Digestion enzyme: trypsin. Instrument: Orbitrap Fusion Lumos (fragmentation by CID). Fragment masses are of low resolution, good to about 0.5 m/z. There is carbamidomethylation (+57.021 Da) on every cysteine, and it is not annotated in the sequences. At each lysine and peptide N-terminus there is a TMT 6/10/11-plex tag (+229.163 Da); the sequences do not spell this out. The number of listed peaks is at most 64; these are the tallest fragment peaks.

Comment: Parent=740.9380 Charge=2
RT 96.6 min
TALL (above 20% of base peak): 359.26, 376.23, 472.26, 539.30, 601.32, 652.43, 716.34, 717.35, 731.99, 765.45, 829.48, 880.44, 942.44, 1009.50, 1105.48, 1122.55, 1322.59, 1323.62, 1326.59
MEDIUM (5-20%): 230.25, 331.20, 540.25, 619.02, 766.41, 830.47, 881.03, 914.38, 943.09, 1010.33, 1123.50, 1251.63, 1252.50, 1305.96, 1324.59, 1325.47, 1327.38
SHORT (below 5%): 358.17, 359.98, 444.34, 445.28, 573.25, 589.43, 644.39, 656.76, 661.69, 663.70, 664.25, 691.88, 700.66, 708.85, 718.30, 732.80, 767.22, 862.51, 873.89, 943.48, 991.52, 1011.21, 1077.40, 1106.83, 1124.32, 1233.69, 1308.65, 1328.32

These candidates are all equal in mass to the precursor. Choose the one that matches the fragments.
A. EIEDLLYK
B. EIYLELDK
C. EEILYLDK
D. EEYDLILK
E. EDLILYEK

Option A, EIEDLLYK. b and y ions matched in the spectrum: 14 for A, 6 for B, 7 for C, 7 for D and 5 for E.

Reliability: very strong, 99%
Peaks accounted for: b4 (716.34); y4 (765.45); y2 (539.30); b6 (942.44); y1 (376.23); y3 (652.43); b5 (829.48); y7 (1122.55); y6 (1009.50); y5 (880.44); b1 or y1-NH3 (359.26); b3 (601.32); b7 (1105.48); b2 (472.26); precursor-H2O^2+ (731.99); b4 13C (717.35); y4 13C (766.41); y7 13C (1123.50); a1 (331.20); b5 13C (830.47); y6 13C (1010.33); y2 13C (540.25); a2 (444.34); y5-H2O (862.51); y6-H2O (991.52); a3 (573.25); y1-H2O (358.17)